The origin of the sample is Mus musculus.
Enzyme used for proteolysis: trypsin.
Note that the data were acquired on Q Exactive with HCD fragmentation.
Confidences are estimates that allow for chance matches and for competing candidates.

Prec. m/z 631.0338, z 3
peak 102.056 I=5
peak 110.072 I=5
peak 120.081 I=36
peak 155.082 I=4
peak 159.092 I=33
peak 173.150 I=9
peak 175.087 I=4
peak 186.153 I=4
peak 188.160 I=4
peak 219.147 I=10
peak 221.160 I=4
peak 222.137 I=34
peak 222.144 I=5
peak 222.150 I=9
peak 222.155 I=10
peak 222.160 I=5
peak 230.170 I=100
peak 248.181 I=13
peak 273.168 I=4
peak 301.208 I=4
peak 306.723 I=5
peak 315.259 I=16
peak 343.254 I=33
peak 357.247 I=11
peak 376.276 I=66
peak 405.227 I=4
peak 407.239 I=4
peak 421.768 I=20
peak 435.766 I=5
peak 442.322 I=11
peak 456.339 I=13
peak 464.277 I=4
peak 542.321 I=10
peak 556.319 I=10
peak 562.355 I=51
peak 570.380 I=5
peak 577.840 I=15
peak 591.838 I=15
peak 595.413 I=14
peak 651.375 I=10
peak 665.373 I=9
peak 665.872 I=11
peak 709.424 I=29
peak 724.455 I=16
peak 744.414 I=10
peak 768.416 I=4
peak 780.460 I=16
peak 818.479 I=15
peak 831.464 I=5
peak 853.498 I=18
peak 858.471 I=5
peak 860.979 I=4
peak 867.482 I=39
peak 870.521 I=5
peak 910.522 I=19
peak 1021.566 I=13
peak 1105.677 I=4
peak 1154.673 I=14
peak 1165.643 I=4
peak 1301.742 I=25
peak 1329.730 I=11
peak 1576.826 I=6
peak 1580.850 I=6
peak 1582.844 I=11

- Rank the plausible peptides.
  * (+229.16)-ILREEGPSAFWK(+229.16), secure, 99%

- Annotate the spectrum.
  102.056 [immonium E] | 120.081 [immonium F] | 155.082 [GP internal] | 159.092 [immonium W] | 230.170 [tag ion] | 273.168 [y2-NH3++] | 306.723 [b3++] | 315.259 [a1] | 343.254 [b1] | 376.276 [y1] | 435.766 [b5++] | 456.339 [b2] | 464.277 [b6++] | 556.319 [b8++] | 562.355 [y2] | 591.838 [b9++] | 595.413 [b3-NH3] | 665.373 [b10++] | 665.872 [b10++ M+1] | 709.424 [y3] | 724.455 [b4-NH3] | 780.460 [y4] | 853.498 [b5-NH3] | 870.521 [b5] | 910.522 [b6-NH3] | 1021.566 [y7] | 1165.643 [b9-NH3] | 1301.742 [a10] | 1329.730 [b10]